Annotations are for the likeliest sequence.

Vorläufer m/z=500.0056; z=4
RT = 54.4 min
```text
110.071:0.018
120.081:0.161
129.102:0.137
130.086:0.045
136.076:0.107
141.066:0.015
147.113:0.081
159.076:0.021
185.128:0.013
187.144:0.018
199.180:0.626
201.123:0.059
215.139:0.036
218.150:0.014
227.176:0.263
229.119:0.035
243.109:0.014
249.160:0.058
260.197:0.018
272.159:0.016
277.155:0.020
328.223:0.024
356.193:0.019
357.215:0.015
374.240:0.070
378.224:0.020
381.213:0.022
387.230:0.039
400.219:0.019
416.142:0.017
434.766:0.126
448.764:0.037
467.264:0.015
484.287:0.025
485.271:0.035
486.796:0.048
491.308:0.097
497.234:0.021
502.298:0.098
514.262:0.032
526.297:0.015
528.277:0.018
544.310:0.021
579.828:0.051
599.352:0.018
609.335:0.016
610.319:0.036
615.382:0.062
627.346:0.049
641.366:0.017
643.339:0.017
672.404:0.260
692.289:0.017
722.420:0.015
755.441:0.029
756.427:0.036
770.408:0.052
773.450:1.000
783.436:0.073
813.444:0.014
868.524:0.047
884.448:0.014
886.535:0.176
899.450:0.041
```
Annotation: y1 = 147.113, y8++ = 486.796, y9++ = 544.310, y10++ = 579.828, b2 = 277.155, b6 = 692.289, y1-H2O = 129.102, y1-NH3 = 130.086, a2 = 249.160, immonium F = 120.081, immonium Y = 136.076
Rank 1: YLADNDFADLRGEELKK
Match confidence: very likely
Not ruled out: none
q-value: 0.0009
Probably co-isolated: ILTGIQNLK (2+), giving b2 = 227.176, y2 = 260.197, b3 = 328.223, y3 = 374.240, y4 = 502.298, y5 = 615.382, y6 = 672.404, y7 = 773.450, y8 = 886.535

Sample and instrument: The digest was prepared with trypsin. MS2 spectra: HCD, acquired on Orbitrap Exploris 480.